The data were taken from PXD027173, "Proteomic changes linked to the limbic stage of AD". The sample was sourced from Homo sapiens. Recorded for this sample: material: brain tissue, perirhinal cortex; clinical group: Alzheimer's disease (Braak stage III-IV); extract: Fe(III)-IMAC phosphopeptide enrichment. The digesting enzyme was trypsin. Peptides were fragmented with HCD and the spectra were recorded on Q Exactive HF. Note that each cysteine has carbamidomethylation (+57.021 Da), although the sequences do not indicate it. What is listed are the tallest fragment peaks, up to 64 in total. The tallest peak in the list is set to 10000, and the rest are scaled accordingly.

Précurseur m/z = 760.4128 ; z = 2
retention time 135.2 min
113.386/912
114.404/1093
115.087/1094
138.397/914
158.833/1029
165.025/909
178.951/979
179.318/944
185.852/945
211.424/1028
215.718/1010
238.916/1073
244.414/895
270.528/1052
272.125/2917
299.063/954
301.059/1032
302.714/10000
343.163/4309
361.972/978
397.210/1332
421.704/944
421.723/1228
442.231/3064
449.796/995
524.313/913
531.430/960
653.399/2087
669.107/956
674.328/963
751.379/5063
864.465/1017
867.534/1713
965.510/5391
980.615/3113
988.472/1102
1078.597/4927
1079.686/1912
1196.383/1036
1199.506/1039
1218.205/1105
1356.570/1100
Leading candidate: DGVAVITLPLGGS(ph)IK
How sure: probable, 90%
Molecular formula: C65H115N16O23P | Monoisotopic mass: 1518.8059 Da | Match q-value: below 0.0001 | Protein match: DmX-like protein 2 (DMXL2, Q8TDJ6) | Residues: 1209-1223 | Species: Homo sapiens | Observed mass: 1518.811 Da | Residues whose order the peaks leave open: D1-V3, P9-K15
Ions assigned: 272.13 b_3, 343.16 b_4, 442.23 b_5, 653.40 y_7-H3PO4, 751.38 y_7, 864.47 y_8, 867.53 y_9-H3PO4, 965.51 y_9, 980.62 y_10-H3PO4, 1078.60 y_10, 1079.69 y_11-H3PO4